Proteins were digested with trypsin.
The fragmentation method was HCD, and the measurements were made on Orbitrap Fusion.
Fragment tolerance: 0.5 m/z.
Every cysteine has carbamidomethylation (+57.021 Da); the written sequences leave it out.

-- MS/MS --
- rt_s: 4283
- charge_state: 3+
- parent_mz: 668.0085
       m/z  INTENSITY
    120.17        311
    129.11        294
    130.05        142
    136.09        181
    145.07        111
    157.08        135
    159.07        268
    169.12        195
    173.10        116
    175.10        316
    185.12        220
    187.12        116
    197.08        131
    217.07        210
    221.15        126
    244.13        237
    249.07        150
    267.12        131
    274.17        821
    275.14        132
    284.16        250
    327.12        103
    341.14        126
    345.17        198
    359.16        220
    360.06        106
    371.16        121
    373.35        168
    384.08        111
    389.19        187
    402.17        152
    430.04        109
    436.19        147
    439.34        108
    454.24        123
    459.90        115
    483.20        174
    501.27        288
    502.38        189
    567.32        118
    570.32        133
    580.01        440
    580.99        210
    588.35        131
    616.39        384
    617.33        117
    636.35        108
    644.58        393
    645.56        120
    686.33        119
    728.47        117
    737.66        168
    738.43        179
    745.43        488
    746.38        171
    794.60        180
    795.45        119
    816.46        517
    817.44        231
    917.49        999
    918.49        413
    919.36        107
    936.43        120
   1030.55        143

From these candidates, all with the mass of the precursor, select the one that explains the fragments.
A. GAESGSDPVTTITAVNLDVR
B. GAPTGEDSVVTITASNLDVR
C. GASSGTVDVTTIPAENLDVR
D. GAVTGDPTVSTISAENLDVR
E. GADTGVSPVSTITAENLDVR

Choice E, GADTGVSPVSTITAENLDVR.

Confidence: 99%
Marked peaks:
* 175.10 = y1
* 274.17 = y2
* 389.19 = y3
* 616.39 = y5
* 745.43 = y6
* 373.35 = y6²⁺
* 816.46 = y7
* 917.49 = y8
* 1030.55 = y9
* 129.11 = b2
* 244.13 = b3
* 345.17 = b4
* 402.17 = b5
* 501.27 = b6
* 588.35 = b7
* 436.19 = b10²⁺
* 327.12 = b4-H2O
* 570.32 = b7-H2O
* 617.33 = y5+i
* 746.38 = y6+i
* 817.44 = y7+i
* 918.49 = y8+i